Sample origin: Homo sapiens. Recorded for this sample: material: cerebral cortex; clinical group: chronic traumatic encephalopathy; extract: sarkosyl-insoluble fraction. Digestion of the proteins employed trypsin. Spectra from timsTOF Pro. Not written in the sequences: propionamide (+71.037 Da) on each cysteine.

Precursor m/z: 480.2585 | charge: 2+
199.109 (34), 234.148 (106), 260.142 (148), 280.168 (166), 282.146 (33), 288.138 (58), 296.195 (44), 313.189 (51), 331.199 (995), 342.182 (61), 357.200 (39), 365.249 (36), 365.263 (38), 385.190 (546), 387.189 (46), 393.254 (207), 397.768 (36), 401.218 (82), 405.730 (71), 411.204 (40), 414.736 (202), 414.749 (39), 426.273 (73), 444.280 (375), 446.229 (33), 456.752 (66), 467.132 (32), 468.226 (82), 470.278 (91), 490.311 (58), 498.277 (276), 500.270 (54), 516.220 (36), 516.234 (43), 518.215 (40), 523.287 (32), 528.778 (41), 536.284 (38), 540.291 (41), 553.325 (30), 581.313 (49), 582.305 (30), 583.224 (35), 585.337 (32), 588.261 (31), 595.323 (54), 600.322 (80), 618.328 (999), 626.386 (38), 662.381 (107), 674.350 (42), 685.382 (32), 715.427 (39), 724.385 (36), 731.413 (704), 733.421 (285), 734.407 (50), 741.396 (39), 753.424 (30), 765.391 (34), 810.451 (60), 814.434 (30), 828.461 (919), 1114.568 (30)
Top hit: MPICLPSK (almost certain, 99%)
Modifications: only the fixed ones; Molecular formula: C42H74N10O11S2; Calculated monoisotopic mass: 958.4980 Da; Error: +4.6 ppm; Share of listed intensity explained: 71%; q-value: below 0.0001; Cleavage: one end was not made by the enzyme
Fragment annotation: 234.148: y2; 260.142: int IC-CO; 288.138: int IC; 313.189: y3-H2O; 331.199: y3; 342.182: b3; 357.200: y6-H2O++; 385.190: int PIC; 405.730: y7-H2O++; 414.736: y7++; 426.273: y4-H2O; 444.280: y4; 498.277: int PICL; 516.234: b4; 595.323: int PICLP; 600.322: y5-H2O; 618.328: y5; 731.413: y6; 810.451: y7-H2O; 828.461: y7